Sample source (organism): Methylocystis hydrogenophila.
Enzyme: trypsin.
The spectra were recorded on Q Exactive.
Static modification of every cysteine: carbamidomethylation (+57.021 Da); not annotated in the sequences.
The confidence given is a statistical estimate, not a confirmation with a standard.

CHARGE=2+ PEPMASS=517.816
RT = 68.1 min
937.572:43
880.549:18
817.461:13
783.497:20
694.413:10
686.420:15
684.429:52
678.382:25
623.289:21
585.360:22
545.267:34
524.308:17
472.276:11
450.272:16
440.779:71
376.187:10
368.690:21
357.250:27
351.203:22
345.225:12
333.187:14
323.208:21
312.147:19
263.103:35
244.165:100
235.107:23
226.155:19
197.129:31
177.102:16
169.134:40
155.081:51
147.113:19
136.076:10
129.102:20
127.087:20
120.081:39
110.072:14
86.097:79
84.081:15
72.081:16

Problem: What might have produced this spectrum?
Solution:
  PGPVVIDIPK: very high

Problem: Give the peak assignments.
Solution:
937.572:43 y9
880.549:18 y8
817.461:13 unassigned
783.497:20 y7
694.413:10 unassigned
686.420:15 unassigned
684.429:52 y6
678.382:25 b7
623.289:21 unassigned
585.360:22 y5
545.267:34 unassigned
524.308:17 int PVVID
472.276:11 y4
450.272:16 b5
440.779:71 y8^2
376.187:10 unassigned
368.690:21 unassigned
357.250:27 y3
351.203:22 b4
345.225:12 unassigned
333.187:14 unassigned
323.208:21 a4
312.147:19 unassigned
263.103:35 unassigned
244.165:100 y2
235.107:23 unassigned
226.155:19 y2-18
197.129:31 int PV
177.102:16 unassigned
169.134:40 int PV-28
155.081:51 b2
147.113:19 y1
136.076:10 unassigned
129.102:20 y1-18
127.087:20 a2
120.081:39 unassigned
110.072:14 unassigned
86.097:79 imm. L/I
84.081:15 imm. K-17
72.081:16 imm. V

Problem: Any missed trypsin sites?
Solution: None were missed.

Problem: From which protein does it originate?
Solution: Acetolactate synthase (ilvI, A0A9W6GR68, Methylocystis echinoides), residues 155 to 164 (not unique: other genes encoding it, 2).

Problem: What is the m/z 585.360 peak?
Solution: m/z 585.360 is identified as y5, representing the last 5 residues (IDIPK), charge 1+.